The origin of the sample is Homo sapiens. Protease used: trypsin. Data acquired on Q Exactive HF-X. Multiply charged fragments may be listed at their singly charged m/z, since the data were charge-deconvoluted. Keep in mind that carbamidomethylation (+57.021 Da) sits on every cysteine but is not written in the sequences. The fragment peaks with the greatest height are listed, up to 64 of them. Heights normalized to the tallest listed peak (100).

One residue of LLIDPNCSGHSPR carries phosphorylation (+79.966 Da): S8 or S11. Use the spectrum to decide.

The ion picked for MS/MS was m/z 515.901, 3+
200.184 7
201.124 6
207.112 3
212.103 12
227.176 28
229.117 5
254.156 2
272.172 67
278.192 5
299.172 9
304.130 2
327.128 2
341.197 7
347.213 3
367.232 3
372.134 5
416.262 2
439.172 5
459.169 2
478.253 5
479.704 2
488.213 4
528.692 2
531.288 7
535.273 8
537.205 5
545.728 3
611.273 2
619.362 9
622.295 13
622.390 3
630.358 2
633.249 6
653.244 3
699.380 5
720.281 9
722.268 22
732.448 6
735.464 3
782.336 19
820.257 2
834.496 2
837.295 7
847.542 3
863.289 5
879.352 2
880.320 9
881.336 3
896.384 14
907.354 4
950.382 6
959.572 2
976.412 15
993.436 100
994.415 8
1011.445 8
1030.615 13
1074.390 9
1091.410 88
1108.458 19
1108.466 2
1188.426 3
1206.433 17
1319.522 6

There is a fit between y3 at 439.172 and y5 at 633.249 and S11, and none between y3 at 439.172 and y5 at 633.249 and S8. The site is S11, that is, LLIDPNCSGHS[+79.9663]PR.

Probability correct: 0.99
Ions assigned:
y2 272.172
y3 439.172
y5 633.249
y6 720.281
y7 880.320
y9 1091.410
y10 1206.433
y11 1319.522
b2 227.176
y3-H3PO4 341.197
y4-H3PO4 478.253
y5-H3PO4 535.273
y6-H3PO4 622.295
y7-H3PO4 782.336
y7-NH3 863.289
y8-H3PO4 896.384
y9-H3PO4 993.436
y9-NH3 1074.390
y9-H2O++ 537.205
y10-H3PO4 1108.458
y10-H2O 1188.426
y11-H3PO4++ 611.273
internal ID-CO 201.124
internal PN 212.103
internal ID 229.117
internal DPN 327.128
internal PNC 372.134
internal PNCS 459.169
internal PNCSGH 653.244